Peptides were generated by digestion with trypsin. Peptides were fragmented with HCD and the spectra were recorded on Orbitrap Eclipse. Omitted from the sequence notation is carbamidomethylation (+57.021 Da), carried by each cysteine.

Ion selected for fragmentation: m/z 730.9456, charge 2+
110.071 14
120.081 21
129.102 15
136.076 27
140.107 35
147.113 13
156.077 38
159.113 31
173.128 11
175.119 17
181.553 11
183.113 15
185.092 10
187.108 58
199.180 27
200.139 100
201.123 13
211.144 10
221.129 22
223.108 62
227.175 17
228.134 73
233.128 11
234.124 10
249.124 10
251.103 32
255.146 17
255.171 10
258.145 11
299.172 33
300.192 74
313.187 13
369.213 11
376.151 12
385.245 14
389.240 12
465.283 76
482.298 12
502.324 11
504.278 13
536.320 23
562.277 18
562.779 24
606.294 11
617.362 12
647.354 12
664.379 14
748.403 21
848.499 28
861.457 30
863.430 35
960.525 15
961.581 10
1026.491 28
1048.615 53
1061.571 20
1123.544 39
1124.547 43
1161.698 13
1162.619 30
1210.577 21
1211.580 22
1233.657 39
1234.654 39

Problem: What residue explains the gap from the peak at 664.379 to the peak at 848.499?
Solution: The residue matching the gap of 184.120 is lysine (K) with propionylation, residue mass 184.121.

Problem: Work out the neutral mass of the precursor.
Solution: Multiplying (m/z − 1.00728) by 2 gives a neutral mass of 1459.877 Da.

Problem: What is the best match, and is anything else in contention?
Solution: SVLISLK(+56.03)QAPLVH
Conf.: 90%

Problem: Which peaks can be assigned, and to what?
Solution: 110.071 = H immonium; 156.077 = y1; 159.113 = a2; 187.108 = b2; 255.146 = y2; 300.192 = b3; 385.245 = SLK(+56.03) internal; 465.283 = y4; 482.298 = b5-H2O; 536.320 = y5; 647.354 = y6-NH3; 664.379 = y6; 848.499 = y7; 961.581 = y8; 1048.615 = y9; 1161.698 = y10